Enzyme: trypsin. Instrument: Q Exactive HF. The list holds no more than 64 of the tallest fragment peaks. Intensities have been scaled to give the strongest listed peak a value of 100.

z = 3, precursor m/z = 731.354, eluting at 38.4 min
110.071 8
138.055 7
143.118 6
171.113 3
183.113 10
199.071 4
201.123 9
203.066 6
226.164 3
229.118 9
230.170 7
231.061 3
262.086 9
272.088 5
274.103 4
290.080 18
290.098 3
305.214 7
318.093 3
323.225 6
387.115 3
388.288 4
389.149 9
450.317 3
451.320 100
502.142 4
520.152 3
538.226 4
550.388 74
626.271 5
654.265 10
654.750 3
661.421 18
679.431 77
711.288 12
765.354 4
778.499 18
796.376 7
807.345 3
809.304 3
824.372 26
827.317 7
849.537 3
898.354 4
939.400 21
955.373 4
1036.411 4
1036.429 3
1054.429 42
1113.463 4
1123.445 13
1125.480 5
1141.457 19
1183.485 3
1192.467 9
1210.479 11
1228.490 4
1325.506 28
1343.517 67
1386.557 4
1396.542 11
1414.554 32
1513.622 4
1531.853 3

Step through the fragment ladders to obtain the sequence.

The precursor, m/z 731.354 with charge state 3+, has neutral mass 2191.040 Da.

y series, read from the C-terminus, starting from water plus a proton (19.018):
y1 451.320: +432.302 = K(+304.21)
y2 550.388: +99.068 = V
y3 679.431: +129.043 = E
y4 778.499: +99.068 = V
y5 849.537: +71.038 = A
Last y ion to whole peptide (MH+): 1342.51 = a stretch of undetermined residues

Reading the b ions from the N-terminus, with a proton (1.007) as the start:
b2 290.080: +289.073 = a gap that could be C(+57.02) + E
b3 389.149: +99.069 = V
b5 654.265: +265.116 = a gap that could be H + Q
b6 711.288: +57.023 = G
b7 824.372: +113.084 = L/I
b8 939.400: +115.028 = D
b9 1054.429: +115.029 = D
b10 1141.457: +87.028 = S
b11 1228.490: +87.033 = S
b12 1343.517: +115.027 = D
b13 1414.554: +71.037 = A
b14 1513.622: +99.068 = V
Last b -> MH+ - H2O (whole peptide): 660.41 = a stretch of undetermined residues

What the steps support is [gap 289.073]V[gap 265.116]GLDDSSDAVEVK[TMTpro]; they leave the rest open. L is written for L/I.

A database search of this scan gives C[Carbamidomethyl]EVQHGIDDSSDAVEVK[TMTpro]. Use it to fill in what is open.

C[Carbamidomethyl]E weighs 289.073, for the gap of 289.073.
QH weighs 265.117, for the gap of 265.116.
Whole peptide: calculated 2191.039 Da, measured 2191.040.

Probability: 0.99
Marked peaks: 110.071 imm H, 143.118 int(GI-CO), 171.113 int(GI), 201.123 int(EV-CO), 203.066 int(DS), 226.164 y1++, 229.118 int(EV), 231.061 int(DD), 262.086 a2, 272.088 int(DSS-H2O), 274.103 int(SDA), 290.080 b2, 290.098 int(DSS), 305.214 whole tag, 318.093 int(DDS), 389.149 b3, 451.320 y1, 550.388 y2, 626.271 a5, 654.265 b5, 661.421 y3-H2O, 679.431 y3, 711.288 b6, 778.499 y4, 796.376 a7, 807.345 b7-NH3, 824.372 b7, 849.537 y5, 939.400 b8, 1036.411 b9-H2O, 1054.429 b9, 1113.463 a10, 1123.445 b10-H2O, 1141.457 b10, 1210.479 b11-H2O, 1228.490 b11, 1325.506 b12-H2O, 1343.517 b12, 1386.557 a13, 1396.542 b13-H2O, 1414.554 b13, 1513.622 b14